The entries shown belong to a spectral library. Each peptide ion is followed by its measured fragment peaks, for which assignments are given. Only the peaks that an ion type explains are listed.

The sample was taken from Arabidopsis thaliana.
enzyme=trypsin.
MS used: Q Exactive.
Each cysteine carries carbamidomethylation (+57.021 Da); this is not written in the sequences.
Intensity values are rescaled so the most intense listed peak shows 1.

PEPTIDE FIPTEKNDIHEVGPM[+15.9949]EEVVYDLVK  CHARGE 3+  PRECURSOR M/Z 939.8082
233.164 ... 1.00 (a2)
246.180 ... 0.10 (y2)
261.159 ... 0.20 (b2)
359.264 ... 0.10 (y3)
474.291 ... 0.08 (y4)
637.353 ... 0.18 (y5)
662.833 ... 0.11 (b11²⁺)
669.337 ... 0.19 (y11²⁺)
685.316 ... 0.17 (internal PTEKND)
697.850 ... 0.08 (y12²⁺)
736.424 ... 0.14 (y6)
835.489 ... 0.13 (y7)
853.089 ... 0.49 (y22³⁺)
880.426 ... 0.08 (y15²⁺)
945.471 ... 0.08 (b8)
1093.560 ... 0.09 (y9)
1163.566 ... 0.28 (b20-H2O²⁺)
1247.130 ... 0.23 (y22-CH4SO²⁺)
1270.621 ... 0.08 (y22-NH3²⁺)
1273.666 ... 0.10 (y11-CH4SO)
1279.131 ... 0.45 (y22²⁺)
1330.686 ... 0.22 (y12-CH4SO)
1337.659 ... 0.13 (y11)
1394.690 ... 0.57 (y12)
1493.752 ... 0.16 (y13)
Match probability: 0.98

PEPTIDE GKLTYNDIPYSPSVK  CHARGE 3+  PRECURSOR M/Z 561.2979
129.102 ... 0.28 (y1-H2O)
136.075 ... 0.11 (imm Y)
147.112 ... 0.10 (y1)
186.124 ... 0.12 (b2)
230.077 ... 0.08 (internal ND)
233.127 ... 0.13 (internal PY-CO)
261.123 ... 0.04 (internal PY)
281.196 ... 0.08 (b3-H2O)
348.156 ... 0.10 (internal PYS)
389.210 ... 0.40 (y7²⁺)
393.140 ... 0.08 (internal YND)
400.253 ... 0.07 (b4)
430.267 ... 0.33 (y4)
494.187 ... 0.03 (internal TYND)
517.298 ... 0.26 (y5)
680.361 ... 0.20 (y6)
774.378 ... 0.04 (b7-H2O)
775.368 ... 0.07 (b7-NH3)
777.413 ... 1.00 (y7)
792.389 ... 0.52 (b7)
Match probability: 0.99

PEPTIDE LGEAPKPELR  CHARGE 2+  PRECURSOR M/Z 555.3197
84.045 ... 0.10 (imm E-H2O)
84.082 ... 0.22 (imm K-NH3)
86.097 ... 0.41 (imm L/I)
102.055 ... 0.09 (imm E)
171.113 ... 0.33 (b2)
175.119 ... 0.30 (y1)
201.088 ... 0.07 (internal EA)
226.155 ... 0.39 (internal PK)
258.108 ... 0.22 (internal GEA)
288.202 ... 0.40 (y2)
300.156 ... 0.42 (b3)
370.227 ... 0.12 (y6²⁺)
371.192 ... 0.10 (b4)
405.745 ... 0.14 (y7²⁺)
498.775 ... 0.26 (y9²⁺)
514.298 ... 0.46 (y4)
739.447 ... 1.00 (y6)
822.439 ... 0.11 (b8)
Match probability: 0.99